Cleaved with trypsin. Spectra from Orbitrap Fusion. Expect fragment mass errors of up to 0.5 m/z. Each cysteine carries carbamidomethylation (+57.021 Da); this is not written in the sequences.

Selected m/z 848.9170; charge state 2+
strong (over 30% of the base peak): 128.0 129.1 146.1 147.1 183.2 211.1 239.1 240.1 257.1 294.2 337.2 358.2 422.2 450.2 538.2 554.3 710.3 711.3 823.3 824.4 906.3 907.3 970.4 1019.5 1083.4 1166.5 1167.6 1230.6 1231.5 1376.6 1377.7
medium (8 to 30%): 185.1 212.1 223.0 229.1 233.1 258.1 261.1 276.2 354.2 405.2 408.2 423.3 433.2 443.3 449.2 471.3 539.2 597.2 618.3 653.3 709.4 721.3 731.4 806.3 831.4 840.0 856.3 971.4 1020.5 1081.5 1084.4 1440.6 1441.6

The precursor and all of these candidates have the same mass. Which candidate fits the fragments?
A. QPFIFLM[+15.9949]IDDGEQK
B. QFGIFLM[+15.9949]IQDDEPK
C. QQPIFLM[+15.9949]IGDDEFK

QQPIFLM[+15.9949]IGDDEFK, choice C. Count of matched b and y ions: 1 for A, 5 for B and 14 for C.

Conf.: 0.99
Identified fragments:
y6: 710.3
b2-18: 239.1
y7: 823.3
y4: 538.2
y8: 970.4
y10: 1230.6
b2: 257.1
y9: 1083.4
y2: 294.2
b4-17: 450.2
y1-18: 129.1
y6 isotope: 711.3
b3-17: 337.2
y10 isotope: 1231.5
y7 isotope: 824.4
y3-18: 405.2
b5-17: 597.2
y12: 1440.6
y9 isotope: 1084.4
y12 isotope: 1441.6
b4-18: 449.2
b6-18: 709.4
y4 isotope: 539.2
y8 isotope: 971.4
b7-18: 856.3
b3: 354.2
y5: 653.3
a2: 229.1
y2-18: 276.2
y7-17: 806.3
parent-18^2+: 840.0